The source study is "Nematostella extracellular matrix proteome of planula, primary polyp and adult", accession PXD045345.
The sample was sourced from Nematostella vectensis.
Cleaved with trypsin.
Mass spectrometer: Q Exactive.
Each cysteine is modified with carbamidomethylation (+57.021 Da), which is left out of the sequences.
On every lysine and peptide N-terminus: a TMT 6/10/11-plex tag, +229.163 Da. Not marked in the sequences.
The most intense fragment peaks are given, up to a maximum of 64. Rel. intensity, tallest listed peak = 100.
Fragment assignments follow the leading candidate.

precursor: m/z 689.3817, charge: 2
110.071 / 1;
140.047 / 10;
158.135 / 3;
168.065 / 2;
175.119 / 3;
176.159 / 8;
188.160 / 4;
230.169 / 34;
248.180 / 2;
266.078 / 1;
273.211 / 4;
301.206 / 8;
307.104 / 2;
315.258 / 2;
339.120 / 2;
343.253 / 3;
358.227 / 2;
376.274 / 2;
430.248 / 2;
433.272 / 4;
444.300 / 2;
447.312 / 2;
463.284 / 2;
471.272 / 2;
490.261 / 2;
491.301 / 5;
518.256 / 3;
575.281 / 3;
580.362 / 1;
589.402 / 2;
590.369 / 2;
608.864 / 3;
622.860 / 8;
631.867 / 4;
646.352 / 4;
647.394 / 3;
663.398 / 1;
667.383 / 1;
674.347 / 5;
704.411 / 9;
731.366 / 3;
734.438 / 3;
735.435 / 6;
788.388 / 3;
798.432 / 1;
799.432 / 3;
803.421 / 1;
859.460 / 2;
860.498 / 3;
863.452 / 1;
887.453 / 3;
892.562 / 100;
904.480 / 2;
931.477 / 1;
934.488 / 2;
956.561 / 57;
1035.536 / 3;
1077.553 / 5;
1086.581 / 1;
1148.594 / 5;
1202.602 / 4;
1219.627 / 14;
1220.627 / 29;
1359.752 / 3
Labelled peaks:
230.169 intact tag
704.411 y(5)
301.206 b(1)
622.860 b(9) 2+
491.301 y(2)
674.347 b(5)
1077.553 y(9)
646.352 a(5)
273.211 a(1)
575.281 b(4)
887.453 b(8)
788.388 b(7)
860.498 y(7)
647.394 y(4)
518.256 b(3)
731.366 b(6)
358.227 b(2)
859.460 a(8)
490.261 a(3)
590.369 y(3)
Rank 1: AGCGVGGVKD (very high, 99%)
Mods: only the fixed ones | Molecular formula: C52[13C]8H102N14[15N]2O18S | Calculated monoisotopic mass: 1376.7488 Da | Precursor error: +0.0 ppm | Share of listed intensity explained: 26% | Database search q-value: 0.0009 | Protein match: Tetraspanin (NEMVEDRAFT_v1g237037, A7S901) | Position in protein: 174-183 | Species: Nematostella vectensis | Neutral mass: 1376.749 Da | Specificity: one end was not made by the enzyme